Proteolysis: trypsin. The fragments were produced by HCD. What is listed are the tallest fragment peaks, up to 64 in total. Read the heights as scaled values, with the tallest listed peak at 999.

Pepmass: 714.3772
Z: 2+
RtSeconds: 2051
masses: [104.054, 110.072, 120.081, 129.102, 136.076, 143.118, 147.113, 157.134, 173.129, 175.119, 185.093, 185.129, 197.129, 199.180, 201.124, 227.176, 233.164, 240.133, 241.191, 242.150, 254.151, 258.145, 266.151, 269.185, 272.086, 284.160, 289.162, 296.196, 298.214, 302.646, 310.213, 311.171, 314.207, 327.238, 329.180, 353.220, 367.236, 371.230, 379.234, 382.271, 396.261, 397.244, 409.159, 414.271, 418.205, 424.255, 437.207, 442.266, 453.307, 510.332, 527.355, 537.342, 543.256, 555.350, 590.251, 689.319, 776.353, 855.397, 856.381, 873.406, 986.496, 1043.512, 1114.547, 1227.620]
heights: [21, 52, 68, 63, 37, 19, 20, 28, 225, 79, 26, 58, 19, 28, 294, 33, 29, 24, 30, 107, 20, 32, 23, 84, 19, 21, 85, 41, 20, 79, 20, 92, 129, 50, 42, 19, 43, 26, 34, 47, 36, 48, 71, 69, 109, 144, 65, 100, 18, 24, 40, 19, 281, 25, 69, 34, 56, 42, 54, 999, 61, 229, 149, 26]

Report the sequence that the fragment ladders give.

A precursor at m/z 714.3772 with charge 2+ means a neutral mass of 1426.740 Da.

The y-ion series, read from the C-terminus, with a start of 19.018 (water plus a proton):
y1 175.119: +156.101 = R
y2 289.162: +114.043 = N
y3 418.205: +129.043 = E
y5 590.251: +172.046 = a mass that would fit D + G
y6 689.319: +99.068 = V
y7 776.353: +87.034 = S
y8 873.406: +97.053 = P
y9 986.496: +113.090 = L/I
y10 1043.512: +57.016 = G
y11 1114.547: +71.035 = A
Beyond the last y ion, up to the whole peptide (MH+): 313.20 = an open gap

b series | from N-terminus | start H+ (1.007):
b2 201.124: +200.117 = a mass that would fit L/I + S, or T + V
b3 314.207: +113.083 = L/I
b ion 442.266: +128.059 = a mass that would fit Q, or A + G
b ion 555.350: +113.084 = L/I

Result: [200.117]LAGLPSV[172.046]ENR, incomplete where a mass is shown. Each L may be isoleucine.

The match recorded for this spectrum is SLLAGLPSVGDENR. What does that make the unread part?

Gap 200.117 -> SL (200.116)
Gap 172.046 -> GD (172.048)
The peptide's calculated mass is 1426.742 Da.

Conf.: 99%
Fragment assignments:
| m/z | ion |
|---|---|
| 873.406 | y8 |
| 201.124 | b2 |
| 1043.512 | y10 |
| 173.129 | a2 |
| 1114.547 | y11 |
| 424.255 | b5-H2O |
| 314.207 | b3 |
| 418.205 | y3 |
| 242.150 | LAG internal |
| 442.266 | b5 |
| 289.162 | y2 |
| 175.119 | y1 |
| 414.271 | a5 |
| 590.251 | y5 |
| 437.207 | y8++ |
| 986.496 | y9 |
| 185.129 | LA internal |
| 776.353 | y7 |
| 856.381 | y8-NH3 |
| 397.244 | LPSV internal |
| 367.236 | b4-H2O |
| 855.397 | y8-H2O |
| 296.196 | b3-H2O |
| 527.355 | a6 |
| 689.319 | y6 |
| 227.176 | LL internal |
| 199.180 | LL-CO internal |
| 157.134 | LA-CO internal |
| 185.093 | PS internal |
| 555.350 | b6 |
| 266.151 | PSV-H2O internal |
| 284.160 | PSV internal |
| 298.214 | LLA internal |
| 537.342 | b6-H2O |